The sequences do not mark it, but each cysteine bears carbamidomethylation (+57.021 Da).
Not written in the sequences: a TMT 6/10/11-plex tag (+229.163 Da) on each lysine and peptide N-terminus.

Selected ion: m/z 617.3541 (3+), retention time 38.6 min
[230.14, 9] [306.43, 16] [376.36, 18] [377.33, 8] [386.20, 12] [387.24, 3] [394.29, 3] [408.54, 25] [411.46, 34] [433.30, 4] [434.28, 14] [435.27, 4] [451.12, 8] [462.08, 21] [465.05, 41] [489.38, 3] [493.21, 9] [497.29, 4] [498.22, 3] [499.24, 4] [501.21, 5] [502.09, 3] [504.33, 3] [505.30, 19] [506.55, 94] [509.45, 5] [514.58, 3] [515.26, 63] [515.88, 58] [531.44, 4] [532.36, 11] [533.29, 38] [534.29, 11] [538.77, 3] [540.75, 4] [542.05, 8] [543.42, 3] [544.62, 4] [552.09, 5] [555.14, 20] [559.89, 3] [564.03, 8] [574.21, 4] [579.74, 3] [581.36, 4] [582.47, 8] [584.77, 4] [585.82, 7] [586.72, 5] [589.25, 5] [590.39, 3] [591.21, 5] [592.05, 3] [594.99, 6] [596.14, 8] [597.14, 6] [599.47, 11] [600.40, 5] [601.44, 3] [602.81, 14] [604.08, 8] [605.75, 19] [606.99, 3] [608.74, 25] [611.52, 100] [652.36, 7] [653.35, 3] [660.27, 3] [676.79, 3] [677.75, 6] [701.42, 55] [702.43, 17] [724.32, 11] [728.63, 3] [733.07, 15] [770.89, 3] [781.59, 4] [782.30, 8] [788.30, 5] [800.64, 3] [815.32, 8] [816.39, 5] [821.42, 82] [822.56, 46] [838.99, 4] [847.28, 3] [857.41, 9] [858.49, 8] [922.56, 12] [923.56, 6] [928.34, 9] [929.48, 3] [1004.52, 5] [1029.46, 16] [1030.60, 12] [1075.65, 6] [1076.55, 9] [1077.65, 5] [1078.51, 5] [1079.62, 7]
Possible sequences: {"HTIAYLTPLPQPNR": 0.99}
Modifications: only the fixed ones | Chemical formula: C82[13C]4H137N22[15N]O22 | Explained intensity: 42% | Cleavages seen: 8 of 13 | Protein: Microsomal glutathione S-transferase 1 (Mgst1, Q91VS7) | Position in protein: 117-130 | Species: Mus musculus | Cleavage: one end was not made by the enzyme | Order not fixed by the main ion series: H1-I3, P10-Q11, P12-R14
Peak labels: b7-18(2+) = 506.55; y7 = 821.42; b7(2+) = 515.26; y7 13C = 822.56; b6(2+) = 465.05; y7(2+) = 411.46; b5(2+) = 408.54; y8(2+) = 462.08; b7 = 1029.46; y5(2+) = 306.43; b11(2+) = 733.07; y8 = 922.56; b7 13C = 1030.60; y3 = 386.20; y6 = 724.32; b5 = 815.32; b8(2+) = 564.03; b4 = 652.36; y8 13C = 923.56; b5 13C = 816.39; b3 = 581.36; b4 13C = 653.35; y3 13C = 387.24

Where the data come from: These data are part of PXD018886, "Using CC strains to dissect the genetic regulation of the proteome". The sample was sourced from Mus musculus. Experimental condition: material: liver; strain: Collaborative Cross inbred strains (mixed); mixed: 10 Collaborative Cross mice of both sexes plus pooled reference channel. Peptides were generated by digestion with trypsin. For these measurements the instrument was Orbitrap Fusion Lumos and fragmentation was done by CID. The fragment scans are low resolution (about ±0.5 m/z).